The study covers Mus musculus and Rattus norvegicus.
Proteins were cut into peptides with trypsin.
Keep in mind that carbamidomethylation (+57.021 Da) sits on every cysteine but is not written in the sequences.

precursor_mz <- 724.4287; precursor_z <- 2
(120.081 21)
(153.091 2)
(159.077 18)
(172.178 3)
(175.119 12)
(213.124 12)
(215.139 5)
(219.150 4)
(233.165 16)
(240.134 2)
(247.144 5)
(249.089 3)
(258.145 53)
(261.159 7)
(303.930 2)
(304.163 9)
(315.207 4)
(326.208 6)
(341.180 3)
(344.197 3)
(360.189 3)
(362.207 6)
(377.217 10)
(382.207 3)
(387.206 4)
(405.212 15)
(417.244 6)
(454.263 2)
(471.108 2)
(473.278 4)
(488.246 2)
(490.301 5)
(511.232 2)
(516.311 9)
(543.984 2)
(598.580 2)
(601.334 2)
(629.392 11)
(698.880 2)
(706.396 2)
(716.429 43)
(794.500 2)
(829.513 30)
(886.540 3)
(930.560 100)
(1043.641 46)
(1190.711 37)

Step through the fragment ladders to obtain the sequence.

The uncharged mass of the precursor at m/z 724.4287 (2+) is 1446.843 Da.

y series, read from the C-terminus, starting from water plus a proton (19.018):
y1 175.119: +156.101 = R
y2 304.163: +129.044 = E
y3 417.244: +113.081 = L/I
y4 516.311: +99.067 = V
y5 629.392: +113.081 = L/I
y6 716.429: +87.037 = S
y7 829.513: +113.084 = L/I
y8 930.560: +101.047 = T
y9 1043.641: +113.081 = L/I
y10 1190.711: +147.070 = F
Remainder from the last y ion to MH+: 257.14 = possibly E + K, or R + T

Take a proton (1.007) as the start and read the b series from the N-terminus:
b2 159.077: +158.070 = possibly A + S, or G + T
b3 258.145: +99.068 = V
b4 405.212: +147.067 = F

So far the sequence reads {158.070}VFLTLSLVLER, with masses in place of the unread parts. L = Leu or Ile.

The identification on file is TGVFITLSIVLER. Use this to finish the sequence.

158.070 Da is TG, whose residues add up to 158.069.
Calculated mass 1446.845 Da; observed 1446.843 Da.

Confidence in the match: 99%
Peak identities:
mz,ion
175.12,y(1)
304.16,y(2)
417.24,y(3)
516.31,y(4)
629.39,y(5)
716.43,y(6)
829.51,y(7)
930.56,y(8)
1043.64,y(9)
1190.71,y(10)
159.08,b(2)
258.15,b(3)
405.21,b(4)
240.13,b(3)-H2O
387.21,b(4)-H2O
601.33,b(6)-H2O
377.22,a(4)
215.14,IT internal
219.15,VF-CO internal
233.17,FI-CO internal
247.14,VF internal
261.16,FI internal
344.20,FIT-H2O internal
362.21,FIT internal
120.08,imm F